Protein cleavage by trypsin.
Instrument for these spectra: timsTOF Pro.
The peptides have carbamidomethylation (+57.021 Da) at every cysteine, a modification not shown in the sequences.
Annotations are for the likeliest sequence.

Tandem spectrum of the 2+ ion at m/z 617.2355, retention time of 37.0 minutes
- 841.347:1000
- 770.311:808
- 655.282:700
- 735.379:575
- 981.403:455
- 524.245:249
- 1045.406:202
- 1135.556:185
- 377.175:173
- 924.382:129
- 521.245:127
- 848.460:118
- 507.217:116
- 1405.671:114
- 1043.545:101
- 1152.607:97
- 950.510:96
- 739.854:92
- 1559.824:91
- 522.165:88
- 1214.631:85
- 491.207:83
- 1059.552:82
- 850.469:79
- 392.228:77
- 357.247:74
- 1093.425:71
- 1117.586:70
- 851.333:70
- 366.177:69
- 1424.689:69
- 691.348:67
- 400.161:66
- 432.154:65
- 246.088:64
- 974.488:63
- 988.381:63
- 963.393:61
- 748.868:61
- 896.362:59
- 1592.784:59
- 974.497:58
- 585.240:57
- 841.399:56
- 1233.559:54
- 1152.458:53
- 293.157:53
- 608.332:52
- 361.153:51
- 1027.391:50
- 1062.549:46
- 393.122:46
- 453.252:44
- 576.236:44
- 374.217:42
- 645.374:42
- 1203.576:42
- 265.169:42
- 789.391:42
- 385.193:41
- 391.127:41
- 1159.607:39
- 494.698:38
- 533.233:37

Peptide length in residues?
11 amino acid residues.

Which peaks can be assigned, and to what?
ion	m/z
b(3)	246.088
y(3)	377.175
internal-GM[Oxidation]AD	391.127
b(4)	393.122
b(5)-64	400.161
y(8)^2	494.698
y(4)-17	507.217
y(4)	524.245
precursor-64^2	585.240
y(5)	655.282
y(6)	770.311
y(7)	841.347
y(8)-64	924.382
y(9)-64	981.403
y(8)	988.381
y(9)-18	1027.391
y(9)	1045.406

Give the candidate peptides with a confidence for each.
GMGM[Oxidation]ADMFSDR
Assignment confidence: secure
Lower-ranked matches: none

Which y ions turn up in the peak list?
y3, y4, y5, y6, y7, y8 and y9.

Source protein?
Thyroxine-binding globulin (A0A8C1IHM4, Cyprinus carpio), residues 318 to 328; number of other genes with the same peptide: 7.

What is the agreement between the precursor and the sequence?
theoretical_mz=617.2385; error=-4.8 ppm.

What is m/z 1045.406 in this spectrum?
At m/z 1045.406: y(9), corresponding to the last 9 residues (GMADMFSDR), charge 1+.